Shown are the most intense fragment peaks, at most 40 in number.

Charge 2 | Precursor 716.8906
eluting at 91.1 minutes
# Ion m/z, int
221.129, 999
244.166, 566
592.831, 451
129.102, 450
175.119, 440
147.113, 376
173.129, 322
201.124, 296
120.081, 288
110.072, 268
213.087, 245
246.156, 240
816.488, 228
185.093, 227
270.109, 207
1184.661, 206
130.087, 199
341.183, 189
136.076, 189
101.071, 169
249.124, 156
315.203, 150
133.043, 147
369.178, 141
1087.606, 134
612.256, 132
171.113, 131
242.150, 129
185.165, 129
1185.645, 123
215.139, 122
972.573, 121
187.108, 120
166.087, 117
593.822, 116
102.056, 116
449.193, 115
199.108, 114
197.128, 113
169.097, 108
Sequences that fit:
- TFPDGVTK(cm)TIAPK (70%)
- something unlisted (30%)
Measured neutral mass: 1431.767 Da
Explained peaks:
221.129 a2
244.166 y2
592.831 y11²⁺
129.102 y1-H2O
147.113 y1
173.129 VT-CO internal
201.124 VT internal
120.081 immonium F
213.087 PD internal
816.488 y7
185.093 PD-CO internal
270.109 PDG internal
1184.661 y11
130.087 y1-NH3
249.124 b2
315.203 y3
369.178 PDGV internal
1087.606 y10
215.139 TI internal
972.573 y9
197.128 TI-H2O internal
169.097 AP internal

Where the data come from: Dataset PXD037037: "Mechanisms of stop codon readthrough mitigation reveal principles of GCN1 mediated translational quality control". Species in the dataset: Caenorhabditis elegans and Homo sapiens. Cleaved with trypsin. MS/MS on Q Exactive HF, fragmentation by HCD.